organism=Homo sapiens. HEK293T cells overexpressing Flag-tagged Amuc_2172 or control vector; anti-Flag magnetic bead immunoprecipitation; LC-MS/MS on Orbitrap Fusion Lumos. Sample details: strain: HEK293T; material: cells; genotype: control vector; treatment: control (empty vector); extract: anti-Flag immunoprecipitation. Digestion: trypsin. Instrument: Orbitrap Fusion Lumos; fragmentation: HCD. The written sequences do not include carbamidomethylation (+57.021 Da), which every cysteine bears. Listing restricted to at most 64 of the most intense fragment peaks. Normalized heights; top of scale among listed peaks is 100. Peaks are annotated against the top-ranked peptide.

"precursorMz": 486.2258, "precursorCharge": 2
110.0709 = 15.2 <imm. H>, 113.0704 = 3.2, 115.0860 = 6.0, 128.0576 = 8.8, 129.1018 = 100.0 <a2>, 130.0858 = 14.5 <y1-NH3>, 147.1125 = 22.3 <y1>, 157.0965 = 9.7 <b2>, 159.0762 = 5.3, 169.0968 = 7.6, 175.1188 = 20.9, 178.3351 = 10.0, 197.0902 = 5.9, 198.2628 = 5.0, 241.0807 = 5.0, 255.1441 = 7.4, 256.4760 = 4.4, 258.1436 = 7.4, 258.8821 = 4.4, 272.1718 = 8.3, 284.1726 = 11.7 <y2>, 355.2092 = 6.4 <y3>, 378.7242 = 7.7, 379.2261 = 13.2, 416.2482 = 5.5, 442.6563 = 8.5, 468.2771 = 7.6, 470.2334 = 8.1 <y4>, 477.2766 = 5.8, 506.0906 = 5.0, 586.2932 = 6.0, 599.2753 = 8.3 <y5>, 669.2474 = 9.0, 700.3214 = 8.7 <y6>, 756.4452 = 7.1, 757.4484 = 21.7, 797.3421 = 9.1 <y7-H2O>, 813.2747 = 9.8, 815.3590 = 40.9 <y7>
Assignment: GVDTEDAHK
Confidence: almost certain
Precursor mass error: +1.5 ppm | Share of listed intensity explained: 54% | Bond coverage: 7 of 8 | From protein: Neurabin-1 (PPP1R9A, Q9ULJ8) | Residues: 265-273 | Taxon: Homo sapiens | Measured neutral mass: 970.437 Da